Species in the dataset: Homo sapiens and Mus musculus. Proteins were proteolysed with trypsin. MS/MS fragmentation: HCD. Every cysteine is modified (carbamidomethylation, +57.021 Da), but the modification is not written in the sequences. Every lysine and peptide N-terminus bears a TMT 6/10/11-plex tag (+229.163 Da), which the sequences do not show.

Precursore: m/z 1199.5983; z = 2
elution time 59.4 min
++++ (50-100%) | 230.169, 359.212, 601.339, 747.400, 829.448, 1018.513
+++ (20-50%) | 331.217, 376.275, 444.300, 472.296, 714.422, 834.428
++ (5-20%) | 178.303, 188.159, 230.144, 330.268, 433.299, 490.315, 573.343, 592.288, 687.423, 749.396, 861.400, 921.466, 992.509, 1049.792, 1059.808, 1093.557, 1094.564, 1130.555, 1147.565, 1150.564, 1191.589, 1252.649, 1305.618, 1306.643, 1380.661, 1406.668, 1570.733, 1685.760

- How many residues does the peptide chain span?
  Residues: 17.

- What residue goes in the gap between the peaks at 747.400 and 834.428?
  The gap is 87.028, which matches serine (S), residue mass 87.032.

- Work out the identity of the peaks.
  m/z 376.275: y1 +K
m/z 490.315: y2 +N
m/z 747.400: y4 +PC
m/z 834.428: y5 +S
m/z 921.466: y6 +S
m/z 1018.513: y7 +P
m/z 1147.565: y8 +E
m/z 1305.618: y10 +GT
m/z 1406.668: y11 +T
m/z 359.212: b1 +E
m/z 472.296: b2 +I
m/z 601.339: b3 +E
m/z 714.422: b4 +I
m/z 829.448: b5 +D
m/z 992.509: b6 +Y
m/z 1093.557: b7 +T
m/z 1150.564: b8 +G
m/z 1380.661: b10 +TE
m/z 331.217: a1
m/z 444.300: a2
m/z 573.343: a3
m/z 230.169: cleaved tag
m/z 1094.564: b7 13C

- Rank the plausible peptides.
  EIEIDYTGTEPSSPCNK - 0.99

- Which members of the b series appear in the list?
  b1, b2, b3, b4, b5, b6, b7, b8 and b10.

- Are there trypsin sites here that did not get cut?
  No missed sites.

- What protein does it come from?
  Cell cycle control protein 50A (TMEM30A, Q9NV96, Homo sapiens), residues 77 to 93 (shared; other genes: 1).